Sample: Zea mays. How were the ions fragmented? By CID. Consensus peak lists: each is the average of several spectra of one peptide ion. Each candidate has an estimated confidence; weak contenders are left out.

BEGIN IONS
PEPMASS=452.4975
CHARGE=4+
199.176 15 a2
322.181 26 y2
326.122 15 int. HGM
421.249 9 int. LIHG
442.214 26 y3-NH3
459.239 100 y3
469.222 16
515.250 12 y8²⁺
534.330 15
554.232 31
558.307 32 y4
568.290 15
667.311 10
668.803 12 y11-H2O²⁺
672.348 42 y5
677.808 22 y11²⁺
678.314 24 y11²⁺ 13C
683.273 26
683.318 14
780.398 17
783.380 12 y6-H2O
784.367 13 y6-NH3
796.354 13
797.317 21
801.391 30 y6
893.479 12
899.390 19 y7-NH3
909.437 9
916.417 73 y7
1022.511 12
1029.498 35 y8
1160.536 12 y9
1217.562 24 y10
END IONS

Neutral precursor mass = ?
1805.961 Da, calculated as (m/z − 1.00728) × 4.

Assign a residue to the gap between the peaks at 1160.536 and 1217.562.
They sit 57.026 apart, and that matches glycine (G) (residue mass 57.021).

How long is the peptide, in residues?
It has 15 residues.

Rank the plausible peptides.
LLLIHGMIDENVHFR, 0.99

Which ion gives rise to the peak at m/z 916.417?
The annotation at m/z 916.417 is y7, which stands for the last 7 residues (DENVHFR), charge 1+.